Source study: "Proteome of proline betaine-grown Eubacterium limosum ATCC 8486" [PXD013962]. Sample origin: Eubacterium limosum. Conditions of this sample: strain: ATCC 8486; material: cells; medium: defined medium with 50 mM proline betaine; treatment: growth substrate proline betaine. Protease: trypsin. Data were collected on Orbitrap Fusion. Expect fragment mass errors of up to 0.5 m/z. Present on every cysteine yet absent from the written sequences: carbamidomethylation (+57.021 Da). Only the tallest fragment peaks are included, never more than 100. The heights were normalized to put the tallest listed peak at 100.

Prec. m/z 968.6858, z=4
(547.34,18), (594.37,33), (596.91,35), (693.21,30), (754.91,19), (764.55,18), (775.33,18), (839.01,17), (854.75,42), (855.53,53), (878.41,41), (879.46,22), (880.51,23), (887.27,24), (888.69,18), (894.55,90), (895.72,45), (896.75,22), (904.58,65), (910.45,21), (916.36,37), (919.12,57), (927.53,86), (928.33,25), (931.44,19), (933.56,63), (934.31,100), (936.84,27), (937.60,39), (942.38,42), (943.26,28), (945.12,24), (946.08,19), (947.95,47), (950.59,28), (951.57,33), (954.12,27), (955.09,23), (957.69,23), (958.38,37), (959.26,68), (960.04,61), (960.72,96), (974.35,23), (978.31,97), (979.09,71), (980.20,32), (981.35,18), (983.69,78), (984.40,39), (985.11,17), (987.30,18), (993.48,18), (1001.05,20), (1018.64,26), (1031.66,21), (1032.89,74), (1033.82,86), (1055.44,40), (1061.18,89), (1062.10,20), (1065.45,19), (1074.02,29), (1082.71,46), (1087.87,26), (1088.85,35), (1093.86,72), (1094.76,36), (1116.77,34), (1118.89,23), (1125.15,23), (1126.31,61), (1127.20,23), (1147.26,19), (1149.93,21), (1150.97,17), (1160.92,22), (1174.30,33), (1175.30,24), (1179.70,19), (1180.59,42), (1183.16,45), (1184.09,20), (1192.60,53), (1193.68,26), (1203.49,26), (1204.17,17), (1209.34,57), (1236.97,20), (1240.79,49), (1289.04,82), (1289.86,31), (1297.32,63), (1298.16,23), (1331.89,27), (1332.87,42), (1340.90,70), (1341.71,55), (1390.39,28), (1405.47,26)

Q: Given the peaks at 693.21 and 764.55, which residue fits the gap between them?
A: The two peaks differ by 71.34; this matches alanine (A), residue mass 71.04.

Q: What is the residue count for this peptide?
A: Length: 32 residues.

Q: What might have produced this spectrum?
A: SCVHSYDMLVSNNNWVEQRPEDFWNAVCVSTK - 99%

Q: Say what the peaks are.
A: 983.69: y16++ | 1032.89: y17++ | 1340.90: y22++ | 904.58: b15++ | 1297.32: y21++ | 1126.31: y18++ | 1192.60: b10+ | 1082.71: b18++ | 1183.16: y19++ | 878.41: y8+ | 596.91: b10++ | 594.37: y5+ | 693.21: y6+ | 1390.39: y23++ | 954.12: b16++ | 1193.68: b10+ M+1 | 1018.64: b17++ | 879.46: y8+ M+1 | 547.34: b9++ | 764.55: y7+